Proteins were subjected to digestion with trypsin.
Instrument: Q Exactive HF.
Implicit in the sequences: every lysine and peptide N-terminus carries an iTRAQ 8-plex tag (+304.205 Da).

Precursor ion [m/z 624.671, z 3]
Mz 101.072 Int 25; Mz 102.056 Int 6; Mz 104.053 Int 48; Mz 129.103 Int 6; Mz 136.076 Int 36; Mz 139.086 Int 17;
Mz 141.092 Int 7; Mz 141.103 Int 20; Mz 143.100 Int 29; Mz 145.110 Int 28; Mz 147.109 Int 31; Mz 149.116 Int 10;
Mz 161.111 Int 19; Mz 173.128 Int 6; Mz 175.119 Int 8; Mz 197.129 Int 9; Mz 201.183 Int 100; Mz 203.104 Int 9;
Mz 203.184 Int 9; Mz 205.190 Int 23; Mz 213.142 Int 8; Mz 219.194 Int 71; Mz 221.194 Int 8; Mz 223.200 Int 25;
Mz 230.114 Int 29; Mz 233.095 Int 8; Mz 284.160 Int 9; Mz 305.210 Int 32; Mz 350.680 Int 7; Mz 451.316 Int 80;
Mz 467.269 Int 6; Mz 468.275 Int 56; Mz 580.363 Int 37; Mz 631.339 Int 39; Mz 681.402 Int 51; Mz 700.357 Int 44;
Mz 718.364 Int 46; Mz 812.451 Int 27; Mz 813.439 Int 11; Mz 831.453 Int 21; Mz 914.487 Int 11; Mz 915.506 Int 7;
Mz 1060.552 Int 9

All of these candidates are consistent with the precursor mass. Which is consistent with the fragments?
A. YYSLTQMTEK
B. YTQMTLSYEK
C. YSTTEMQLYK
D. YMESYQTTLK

Option A. Matched b and y ions per candidate: 9 for A, 3 for B, 2 for C and 2 for D.

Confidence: very strong, 99%
Ion assignments:
101.072 immonium Q
102.056 immonium E
104.053 immonium M
136.076 immonium Y
230.114 int TQ
233.095 int MT
305.210 intact tag
451.316 y1
468.275 b1
580.363 y2
631.339 b2
681.402 y3
700.357 b3-H2O
718.364 b3
812.451 y4
813.439 b4-H2O
831.453 b4
914.487 b5-H2O
1060.552 b6